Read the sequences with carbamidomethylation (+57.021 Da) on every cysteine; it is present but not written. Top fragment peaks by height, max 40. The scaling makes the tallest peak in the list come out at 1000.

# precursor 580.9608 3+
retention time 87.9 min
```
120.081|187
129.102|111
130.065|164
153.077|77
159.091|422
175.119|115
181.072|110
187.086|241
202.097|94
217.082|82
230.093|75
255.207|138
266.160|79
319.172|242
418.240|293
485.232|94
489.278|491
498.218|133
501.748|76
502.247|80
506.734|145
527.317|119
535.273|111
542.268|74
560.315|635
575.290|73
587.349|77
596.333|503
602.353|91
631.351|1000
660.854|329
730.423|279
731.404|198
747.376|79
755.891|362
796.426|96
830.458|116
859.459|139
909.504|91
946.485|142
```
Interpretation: (ac)-HKPGFWSEVAAAVGSR
Estimated confidence: probable
Elemental formula: C79H117N23O22 | Theoretical neutral mass: 1739.8744 Da | Protein's organism: Homo sapiens
Fragment annotation:
```
120.081|187 <imm. F>
129.102|111 <unknown>
130.065|164 <unknown>
153.077|77 <unknown>
159.091|422 <imm. W>
175.119|115 <y1>
181.072|110 <unknown>
187.086|241 <unknown>
202.097|94 <unknown>
217.082|82 <SE internal>
230.093|75 <unknown>
255.207|138 <unknown>
266.160|79 <unknown>
319.172|242 <y3>
418.240|293 <y4>
485.232|94 <unknown>
489.278|491 <y5>
498.218|133 <unknown>
501.748|76 <unknown>
502.247|80 <unknown>
506.734|145 <unknown>
527.317|119 <unknown>
535.273|111 <unknown>
542.268|74 <unknown>
560.315|635 <y6>
575.290|73 <precursor-NH3^3+>
587.349|77 <unknown>
596.333|503 <unknown>
602.353|91 <unknown>
631.351|1000 <y7>
660.854|329 <unknown>
730.423|279 <y8>
731.404|198 <unknown>
747.376|79 <unknown>
755.891|362 <unknown>
796.426|96 <unknown>
830.458|116 <unknown>
859.459|139 <y9>
909.504|91 <unknown>
946.485|142 <y10>
```

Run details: Sample from Homo sapiens. The sample: strain: U2OS; treatment: hydroxyurea; time: 2 h; extract: His10-SUMO-2 conjugate purification (denaturing). Protease for the digest: trypsin. Fragment ions were generated by HCD.